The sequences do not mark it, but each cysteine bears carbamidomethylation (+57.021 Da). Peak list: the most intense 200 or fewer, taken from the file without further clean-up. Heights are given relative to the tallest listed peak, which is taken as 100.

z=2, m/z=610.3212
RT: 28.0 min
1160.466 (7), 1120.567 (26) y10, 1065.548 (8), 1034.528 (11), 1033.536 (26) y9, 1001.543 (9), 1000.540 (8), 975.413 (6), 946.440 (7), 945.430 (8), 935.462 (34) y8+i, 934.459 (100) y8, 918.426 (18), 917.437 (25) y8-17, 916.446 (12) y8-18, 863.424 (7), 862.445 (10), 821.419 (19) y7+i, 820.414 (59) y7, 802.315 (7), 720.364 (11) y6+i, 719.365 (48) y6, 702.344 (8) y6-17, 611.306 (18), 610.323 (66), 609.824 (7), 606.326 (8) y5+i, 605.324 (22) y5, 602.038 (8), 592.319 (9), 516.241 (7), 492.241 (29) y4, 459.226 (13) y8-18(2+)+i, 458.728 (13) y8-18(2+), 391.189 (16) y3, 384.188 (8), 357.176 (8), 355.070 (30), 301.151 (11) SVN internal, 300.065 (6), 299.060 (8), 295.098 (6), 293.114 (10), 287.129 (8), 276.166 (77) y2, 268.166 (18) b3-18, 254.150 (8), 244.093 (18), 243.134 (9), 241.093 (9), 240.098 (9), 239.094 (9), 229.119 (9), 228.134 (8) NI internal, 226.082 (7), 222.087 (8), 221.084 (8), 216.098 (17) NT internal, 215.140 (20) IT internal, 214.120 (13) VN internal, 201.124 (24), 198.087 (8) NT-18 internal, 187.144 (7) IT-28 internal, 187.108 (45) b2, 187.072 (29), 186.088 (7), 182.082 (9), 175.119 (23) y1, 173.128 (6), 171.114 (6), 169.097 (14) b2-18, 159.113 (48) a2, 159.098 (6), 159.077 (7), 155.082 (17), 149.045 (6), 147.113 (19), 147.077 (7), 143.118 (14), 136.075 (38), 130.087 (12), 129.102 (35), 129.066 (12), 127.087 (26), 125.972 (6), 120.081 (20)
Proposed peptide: VSVNTNITDTR, probability 99%
Mods: none | Chemical formula: C49H86N16O20 | Theoretical neutral mass: 1218.6204 Da | Precursor mass error: +6.1 ppm | Explained intensity: 52% | Backbone bonds with an ion: 10 of 10 | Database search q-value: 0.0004 | Observed mass: 1218.628 Da

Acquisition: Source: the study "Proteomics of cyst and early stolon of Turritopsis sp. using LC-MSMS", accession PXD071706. Recorded for this sample: organism: Turritopsis sp; material: early stolon; treatment: mechanical injury. Cleavage enzyme: trypsin. Note that the data were acquired on LTQ Orbitrap with HCD fragmentation.